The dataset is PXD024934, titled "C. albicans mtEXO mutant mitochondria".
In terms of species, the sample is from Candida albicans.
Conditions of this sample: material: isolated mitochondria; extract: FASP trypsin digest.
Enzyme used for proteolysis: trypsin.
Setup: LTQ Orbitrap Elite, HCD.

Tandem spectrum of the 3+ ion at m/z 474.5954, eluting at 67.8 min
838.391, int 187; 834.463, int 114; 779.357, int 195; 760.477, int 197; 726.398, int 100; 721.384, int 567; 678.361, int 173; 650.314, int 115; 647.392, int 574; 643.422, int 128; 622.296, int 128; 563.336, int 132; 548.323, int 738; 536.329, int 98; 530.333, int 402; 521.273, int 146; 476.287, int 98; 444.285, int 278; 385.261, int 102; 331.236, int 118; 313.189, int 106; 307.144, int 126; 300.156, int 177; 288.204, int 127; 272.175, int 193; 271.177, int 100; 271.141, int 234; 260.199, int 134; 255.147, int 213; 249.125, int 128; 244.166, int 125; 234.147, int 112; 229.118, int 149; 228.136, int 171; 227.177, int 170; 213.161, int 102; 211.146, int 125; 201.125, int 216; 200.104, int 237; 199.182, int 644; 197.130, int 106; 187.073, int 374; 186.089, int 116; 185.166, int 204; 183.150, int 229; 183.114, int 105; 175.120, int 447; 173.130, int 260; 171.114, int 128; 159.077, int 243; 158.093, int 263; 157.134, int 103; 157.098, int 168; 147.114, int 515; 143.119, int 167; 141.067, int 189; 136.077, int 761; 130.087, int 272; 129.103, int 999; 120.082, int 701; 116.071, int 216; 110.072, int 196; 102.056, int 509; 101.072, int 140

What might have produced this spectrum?
KAASYEEIAQAIK
How sure: high, 99%

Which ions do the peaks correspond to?
147.114  y_1 +K
260.199  y_2 +I
331.236  y_3 +A
530.333  y_5 +AQ
643.422  y_6 +I
271.177  b_3 +KAA
521.273  b_5 +SY
650.314  b_6 +E
779.357  b_7 +E
129.103  y_1-H2O
130.087  y_1-NH3
183.114  b_2-NH3
101.072  imm(Q)
102.056  imm(E)
136.077  imm(Y)
Likely interfering peptide: GEIVYIPR, 2+, precursor 473.77. Ions: y_1 175.120, b_2 187.073, y_2 272.175, b_3 300.156, y_3 385.261, y_4 548.323, y_5 647.392, y_6 760.477